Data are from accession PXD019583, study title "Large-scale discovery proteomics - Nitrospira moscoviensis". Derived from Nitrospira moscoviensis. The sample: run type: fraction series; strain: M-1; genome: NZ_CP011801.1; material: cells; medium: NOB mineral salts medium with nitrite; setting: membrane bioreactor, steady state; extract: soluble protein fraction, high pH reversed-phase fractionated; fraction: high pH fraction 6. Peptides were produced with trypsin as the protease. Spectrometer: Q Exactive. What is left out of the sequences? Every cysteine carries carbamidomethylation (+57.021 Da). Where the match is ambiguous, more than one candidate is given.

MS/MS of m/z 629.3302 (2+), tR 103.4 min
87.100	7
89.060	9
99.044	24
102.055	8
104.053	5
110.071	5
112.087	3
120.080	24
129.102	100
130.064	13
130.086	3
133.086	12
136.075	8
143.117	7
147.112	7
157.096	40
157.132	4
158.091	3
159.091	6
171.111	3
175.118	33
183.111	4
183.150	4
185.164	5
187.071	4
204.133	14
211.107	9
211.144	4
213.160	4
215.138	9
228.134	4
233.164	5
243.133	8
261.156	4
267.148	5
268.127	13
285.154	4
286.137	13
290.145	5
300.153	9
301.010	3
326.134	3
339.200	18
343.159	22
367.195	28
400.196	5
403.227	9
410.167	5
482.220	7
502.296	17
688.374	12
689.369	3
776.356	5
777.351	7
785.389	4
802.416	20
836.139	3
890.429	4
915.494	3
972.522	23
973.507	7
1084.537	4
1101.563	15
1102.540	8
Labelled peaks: 175.118 -> y1 | 290.145 -> y2 | 403.227 -> y3 | 502.296 -> y4 | 688.374 -> y5 | 802.416 -> y6 | 915.494 -> y7 | 972.522 -> y8 | 1101.563 -> y9 | 157.096 -> b1 | 286.137 -> b2 | 343.159 -> b3 | 158.091 -> y1-NH3 | 785.389 -> y6-NH3 | 1084.537 -> y9-NH3 | 268.127 -> b2-H2O | 129.102 -> a1 | 143.117 -> int. GL-CO | 171.111 -> int. GL | 185.164 -> int. VL-CO | 187.071 -> int. EG | 213.160 -> int. VL | 228.134 -> int. LN | 285.154 -> int. GLN | 300.153 -> int. EGL | 400.196 -> int. NWV | 102.055 -> immonium E | 112.087 -> immonium R-NH3 | 159.091 -> immonium W
Shortlist:
#1 (carb)-IEGLNWVLDR: 0.85
Chemical formula: C56H88N16O17 | Bond coverage: 9 of 9 | Organism: Nitrospira moscoviensis